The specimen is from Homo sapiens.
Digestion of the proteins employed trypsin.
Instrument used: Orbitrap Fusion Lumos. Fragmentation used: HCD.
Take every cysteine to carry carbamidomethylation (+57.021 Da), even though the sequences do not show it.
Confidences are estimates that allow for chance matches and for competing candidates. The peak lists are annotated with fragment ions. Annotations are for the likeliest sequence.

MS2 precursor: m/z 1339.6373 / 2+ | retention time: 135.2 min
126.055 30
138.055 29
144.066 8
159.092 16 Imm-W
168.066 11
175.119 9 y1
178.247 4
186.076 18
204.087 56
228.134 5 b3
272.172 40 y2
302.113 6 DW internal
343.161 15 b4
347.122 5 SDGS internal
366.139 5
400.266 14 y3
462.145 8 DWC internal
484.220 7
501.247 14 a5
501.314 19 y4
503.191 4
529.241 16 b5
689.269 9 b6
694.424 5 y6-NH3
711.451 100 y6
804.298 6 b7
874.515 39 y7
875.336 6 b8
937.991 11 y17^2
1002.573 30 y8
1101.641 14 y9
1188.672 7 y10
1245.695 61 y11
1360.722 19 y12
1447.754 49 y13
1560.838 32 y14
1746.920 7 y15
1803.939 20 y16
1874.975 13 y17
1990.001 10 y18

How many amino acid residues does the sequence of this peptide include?
24 amino acid residues.

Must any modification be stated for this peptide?
Yes, deamidation on N7.

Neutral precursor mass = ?
M = (m/z − 1.00728) × 2 = 2677.260 Da.

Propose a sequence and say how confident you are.
GGLDWCN(+0.98)AGWLSDGSVQYPITKPR (confidence 99%)

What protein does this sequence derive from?
Hyaluronan and proteoglycan link protein 1 (HAPLN1, P10915), residues 200 to 223.